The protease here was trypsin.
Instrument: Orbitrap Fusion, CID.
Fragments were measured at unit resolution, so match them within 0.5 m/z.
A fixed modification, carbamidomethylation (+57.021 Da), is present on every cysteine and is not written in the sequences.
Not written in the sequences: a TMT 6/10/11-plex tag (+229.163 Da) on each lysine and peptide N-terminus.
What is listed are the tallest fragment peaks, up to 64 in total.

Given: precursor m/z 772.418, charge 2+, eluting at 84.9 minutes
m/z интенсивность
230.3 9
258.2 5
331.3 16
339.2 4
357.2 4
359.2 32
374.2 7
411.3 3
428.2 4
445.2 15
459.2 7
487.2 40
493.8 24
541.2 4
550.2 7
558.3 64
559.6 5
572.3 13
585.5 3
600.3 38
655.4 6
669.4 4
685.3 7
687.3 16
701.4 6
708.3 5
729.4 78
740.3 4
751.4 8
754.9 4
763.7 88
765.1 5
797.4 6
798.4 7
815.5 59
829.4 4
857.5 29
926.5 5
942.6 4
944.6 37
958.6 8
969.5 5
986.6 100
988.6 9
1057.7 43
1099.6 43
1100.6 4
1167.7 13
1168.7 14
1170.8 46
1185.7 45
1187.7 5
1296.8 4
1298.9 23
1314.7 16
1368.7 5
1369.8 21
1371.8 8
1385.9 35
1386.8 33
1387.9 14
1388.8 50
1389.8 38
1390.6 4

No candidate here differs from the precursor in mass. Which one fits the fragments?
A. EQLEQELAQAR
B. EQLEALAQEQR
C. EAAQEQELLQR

Selected: A, EQLEQELAQAR.

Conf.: 99%
Ion assignments: [(331.3, "a(1)"), (357.2, "y(3)-NH3"), (359.2, "b(1)"), (374.2, "y(3)"), (428.2, "y(4)-NH3"), (445.2, "y(4)"), (459.2, "a(2)"), (487.2, "b(2)"), (558.3, "y(5)"), (572.3, "a(3)"), (600.3, "b(3)"), (669.4, "y(6)-H2O"), (687.3, "y(6)"), (701.4, "a(4)"), (729.4, "b(4)"), (763.7, "parent-H2O(2+)"), (798.4, "y(7)-NH3"), (815.5, "y(7)"), (829.4, "a(5)"), (857.5, "b(5)"), (926.5, "y(8)-H2O"), (944.6, "y(8)"), (958.6, "a(6)"), (969.5, "b(6)-NH3"), (986.6, "b(6)"), (1057.7, "y(9)"), (1099.6, "b(7)"), (1100.6, "b(7)+i"), (1167.7, "y(10)-H2O"), (1168.7, "y(10)-NH3"), (1170.8, "b(8)"), (1185.7, "y(10)"), (1298.9, "b(9)"), (1369.8, "b(10)")]